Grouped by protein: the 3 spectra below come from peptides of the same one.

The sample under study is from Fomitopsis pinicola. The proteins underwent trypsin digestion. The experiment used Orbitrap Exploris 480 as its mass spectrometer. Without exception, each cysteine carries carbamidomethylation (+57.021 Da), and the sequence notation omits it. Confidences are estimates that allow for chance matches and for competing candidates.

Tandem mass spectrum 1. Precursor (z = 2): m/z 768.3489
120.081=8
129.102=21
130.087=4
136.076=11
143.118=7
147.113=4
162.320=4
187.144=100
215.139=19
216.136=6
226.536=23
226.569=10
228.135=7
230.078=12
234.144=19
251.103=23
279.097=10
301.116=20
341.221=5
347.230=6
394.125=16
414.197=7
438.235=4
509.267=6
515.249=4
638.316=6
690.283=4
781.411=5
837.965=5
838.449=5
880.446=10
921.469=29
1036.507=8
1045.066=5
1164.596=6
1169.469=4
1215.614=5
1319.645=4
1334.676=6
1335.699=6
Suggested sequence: DYDYVLEEAGFSK 99%
What each peak is: {"120.081": "Imm-F", "129.102": "y(1)-H2O", "130.087": "y(1)-NH3", "136.076": "Imm-Y", "147.113": "y(1)", "216.136": "y(2)-H2O", "234.144": "y(2)", "251.103": "a(2)", "279.097": "b(2)", "394.125": "b(3)", "438.235": "y(4)", "509.267": "y(5)", "638.316": "y(6)", "880.446": "y(8)"}
Probable co-eluting peptide: TLDNALLNLGLKDPYNEAISK, 3+, precursor 768.08. Ions: b(2) 215.139, y(3) 347.230, b(5) 515.249, y(8) 921.469, y(10) 1164.596

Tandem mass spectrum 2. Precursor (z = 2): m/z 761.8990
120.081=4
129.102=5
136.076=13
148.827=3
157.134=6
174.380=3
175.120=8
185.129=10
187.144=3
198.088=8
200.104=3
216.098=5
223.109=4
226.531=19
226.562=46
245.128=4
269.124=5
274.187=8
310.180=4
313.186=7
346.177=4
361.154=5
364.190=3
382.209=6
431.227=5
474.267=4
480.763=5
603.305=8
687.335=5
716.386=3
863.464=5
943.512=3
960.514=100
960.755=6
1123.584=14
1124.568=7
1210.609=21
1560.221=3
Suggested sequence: LAQSYPFIEAEVR 99%
What each peak is: {"120.081": "Imm-F", "136.076": "Imm-Y", "157.134": "a(2)", "175.120": "y(1)", "185.129": "b(2)", "198.088": "QS-H2O internal", "200.104": "AQ internal", "216.098": "QS internal", "245.128": "PF internal", "274.187": "y(2)", "313.186": "b(3)", "382.209": "b(4)-H2O", "474.267": "y(4)", "480.763": "y(8)²⁺", "603.305": "y(5)", "687.335": "PFIEAE internal", "716.386": "y(6)", "863.464": "y(7)", "960.514": "y(8)", "1123.584": "y(9)", "1210.609": "y(10)"}

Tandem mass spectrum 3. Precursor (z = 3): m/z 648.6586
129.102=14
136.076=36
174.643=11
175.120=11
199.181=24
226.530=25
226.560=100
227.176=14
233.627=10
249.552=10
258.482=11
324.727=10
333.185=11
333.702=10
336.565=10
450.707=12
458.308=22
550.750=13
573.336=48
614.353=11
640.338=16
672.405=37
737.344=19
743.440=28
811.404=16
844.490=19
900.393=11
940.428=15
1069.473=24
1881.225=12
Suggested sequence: YAVHHEYAETAVDVIAR 99%
What each peak is: {"136.076": "Imm-Y", "175.120": "y(1)", "450.707": "b(7)²⁺", "458.308": "y(4)", "550.750": "b(9)²⁺", "573.336": "y(5)", "672.405": "y(6)", "737.344": "b(6)", "743.440": "y(7)", "844.490": "y(8)", "900.393": "b(7)"}

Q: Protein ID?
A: Glycerol-3-phosphate dehydrogenase (FOMPIDRAFT_1021588, S8EMD3, Fomitopsis schrenkii).

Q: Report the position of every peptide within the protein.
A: LAQSYPFIEAEVR (535-547), YAVHHEYAETAVDVIAR (548-564), DYDYVLEEAGFSK (702-714).

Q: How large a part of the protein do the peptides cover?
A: 43 of its 760 residues (6%).